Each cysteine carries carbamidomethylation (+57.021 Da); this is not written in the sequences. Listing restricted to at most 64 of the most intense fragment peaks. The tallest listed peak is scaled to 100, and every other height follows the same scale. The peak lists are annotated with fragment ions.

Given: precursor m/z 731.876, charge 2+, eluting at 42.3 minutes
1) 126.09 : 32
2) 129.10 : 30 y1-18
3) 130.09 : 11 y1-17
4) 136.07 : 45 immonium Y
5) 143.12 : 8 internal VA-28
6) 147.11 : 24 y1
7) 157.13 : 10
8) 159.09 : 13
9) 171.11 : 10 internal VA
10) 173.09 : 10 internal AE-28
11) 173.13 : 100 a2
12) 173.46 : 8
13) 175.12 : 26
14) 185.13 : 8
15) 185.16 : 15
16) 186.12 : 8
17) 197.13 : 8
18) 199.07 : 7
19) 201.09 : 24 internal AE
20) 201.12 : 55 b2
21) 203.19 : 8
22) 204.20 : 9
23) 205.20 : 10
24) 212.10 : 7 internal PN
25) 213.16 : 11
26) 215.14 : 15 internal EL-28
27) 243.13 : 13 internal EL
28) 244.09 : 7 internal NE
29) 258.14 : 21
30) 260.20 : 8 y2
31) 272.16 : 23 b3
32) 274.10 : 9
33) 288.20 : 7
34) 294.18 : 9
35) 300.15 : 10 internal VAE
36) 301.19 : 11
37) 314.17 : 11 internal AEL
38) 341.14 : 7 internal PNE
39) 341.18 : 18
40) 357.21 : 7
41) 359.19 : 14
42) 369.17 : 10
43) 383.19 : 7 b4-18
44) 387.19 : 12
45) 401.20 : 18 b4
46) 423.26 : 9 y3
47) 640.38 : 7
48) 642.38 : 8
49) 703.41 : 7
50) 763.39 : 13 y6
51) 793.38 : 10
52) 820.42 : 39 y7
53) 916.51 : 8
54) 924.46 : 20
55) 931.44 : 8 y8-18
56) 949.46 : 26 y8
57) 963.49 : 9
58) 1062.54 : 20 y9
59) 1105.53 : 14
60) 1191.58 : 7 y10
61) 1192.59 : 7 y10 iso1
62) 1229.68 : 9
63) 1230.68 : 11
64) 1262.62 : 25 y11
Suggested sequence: TVAELEGPNEYLK (firm)
Calculated mass: 1461.7351 Da | Intensity explained: 60% | Backbone bonds with an ion: 9 of 12

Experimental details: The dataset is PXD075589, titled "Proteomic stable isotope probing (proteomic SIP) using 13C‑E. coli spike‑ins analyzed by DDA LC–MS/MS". Recorded for this sample: organism: mouse gut microbiome with Escherichia coli spike-in; material: feces peptides spiked with E. coli peptides; treatment: 13C-labeled E. coli peptide spike-in; dose: 50 atom% 13C. Protein cleavage by trypsin. Note that the data were acquired on Orbitrap Fusion with HCD fragmentation.